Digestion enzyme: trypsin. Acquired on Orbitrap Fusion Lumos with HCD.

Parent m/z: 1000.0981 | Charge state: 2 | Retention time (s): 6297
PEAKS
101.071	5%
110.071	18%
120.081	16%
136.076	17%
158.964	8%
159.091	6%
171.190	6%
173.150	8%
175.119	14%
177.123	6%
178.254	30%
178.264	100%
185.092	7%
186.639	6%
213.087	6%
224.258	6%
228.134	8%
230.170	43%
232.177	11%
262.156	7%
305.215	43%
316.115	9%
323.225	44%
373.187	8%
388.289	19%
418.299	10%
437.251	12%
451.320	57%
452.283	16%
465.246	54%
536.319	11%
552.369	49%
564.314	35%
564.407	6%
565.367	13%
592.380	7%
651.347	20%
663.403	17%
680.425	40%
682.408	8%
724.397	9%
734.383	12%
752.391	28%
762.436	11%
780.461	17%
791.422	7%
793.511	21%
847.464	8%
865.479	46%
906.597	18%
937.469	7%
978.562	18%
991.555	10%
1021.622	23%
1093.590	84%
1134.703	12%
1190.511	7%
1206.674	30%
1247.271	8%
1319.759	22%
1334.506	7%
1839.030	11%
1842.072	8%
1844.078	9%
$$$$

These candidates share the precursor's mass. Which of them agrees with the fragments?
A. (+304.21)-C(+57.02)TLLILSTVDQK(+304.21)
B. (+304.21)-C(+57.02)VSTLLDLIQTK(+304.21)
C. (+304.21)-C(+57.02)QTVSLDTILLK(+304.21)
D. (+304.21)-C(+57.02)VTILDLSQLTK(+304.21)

(+304.21)-C(+57.02)VSTLLDLIQTK(+304.21), choice B. Count the b and y ions that match: 2 for A, 16 for B, 3 for C and 6 for D.

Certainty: probable, 90%
Matched peaks:
mz,ion
451.320,y1
552.369,y2
680.425,y3
793.511,y4
906.597,y5
1021.622,y6
1134.703,y7
465.246,b1
564.314,b2
651.347,b3
752.391,b4
865.479,b5
978.562,b6
1093.590,b7
1206.674,b8
1319.759,b9
663.403,y3-NH3
734.383,b4-H2O
847.464,b5-H2O
437.251,a1
536.319,a2
724.397,a4
101.071,Q immonium
305.215,whole tag